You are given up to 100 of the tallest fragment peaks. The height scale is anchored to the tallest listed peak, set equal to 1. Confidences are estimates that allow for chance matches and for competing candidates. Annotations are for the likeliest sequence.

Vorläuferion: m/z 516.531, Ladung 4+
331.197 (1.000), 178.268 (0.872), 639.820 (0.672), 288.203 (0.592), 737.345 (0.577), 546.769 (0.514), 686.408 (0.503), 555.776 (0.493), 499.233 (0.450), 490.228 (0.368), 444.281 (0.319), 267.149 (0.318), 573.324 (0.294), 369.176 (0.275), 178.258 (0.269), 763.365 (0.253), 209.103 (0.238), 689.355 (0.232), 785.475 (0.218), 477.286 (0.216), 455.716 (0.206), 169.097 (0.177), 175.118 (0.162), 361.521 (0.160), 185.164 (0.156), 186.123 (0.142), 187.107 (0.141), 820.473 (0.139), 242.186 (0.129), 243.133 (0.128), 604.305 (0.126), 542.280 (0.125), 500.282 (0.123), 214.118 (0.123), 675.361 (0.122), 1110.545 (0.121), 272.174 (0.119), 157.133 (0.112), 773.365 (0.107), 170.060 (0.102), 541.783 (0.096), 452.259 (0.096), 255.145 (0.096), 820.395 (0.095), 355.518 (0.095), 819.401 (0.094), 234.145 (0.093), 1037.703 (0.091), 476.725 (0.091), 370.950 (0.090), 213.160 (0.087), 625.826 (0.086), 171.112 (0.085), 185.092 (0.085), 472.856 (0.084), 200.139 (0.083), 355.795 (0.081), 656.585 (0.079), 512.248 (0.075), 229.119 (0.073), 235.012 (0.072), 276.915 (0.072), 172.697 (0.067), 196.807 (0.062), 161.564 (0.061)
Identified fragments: 234.15 y2 +SK, 331.20 y3 +P, 444.28 y4 +I, 573.32 y5 +E, 686.41 y6 +L, 785.48 y7 +V, 477.29 y9²⁺ +PA, 209.10 b2 +HA, 773.37 b7, 455.72 b8²⁺ +H, 499.23 b9²⁺ +S, 1110.55 b10 +I, 555.78 b10²⁺, 604.31 b11²⁺ +P, 639.82 b12²⁺ +A, 689.36 b13²⁺ +V, 490.23 b9-H2O²⁺, 546.77 b10-H2O²⁺, 169.10 PA internal, 171.11 AV internal, 185.09 PS internal, 185.16 VL-CO internal, 213.16 VL internal, 229.12 LD internal, 243.13 LE internal
Match: HALDAHQHSIPAVLEIPSK
Certainty: high
Calculated mass: 2062.0960 Da | Intensity explained: 52% | Bonds covered: 12 of 18 | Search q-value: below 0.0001 | From protein: V-type proton ATPase subunit F (ATP6V1F, A0A096NUD9) | Protein positions: 104-122 | Neutral mass: 2062.095 Da | Residues the ladder does not order: H1-A2, L3-Q7, S18-K19

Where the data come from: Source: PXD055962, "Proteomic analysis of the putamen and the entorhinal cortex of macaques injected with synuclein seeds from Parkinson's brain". Sample details: organism: Papio (baboon). enzyme=trypsin. Fragment spectra were generated by HCD and measured on Orbitrap Fusion Lumos.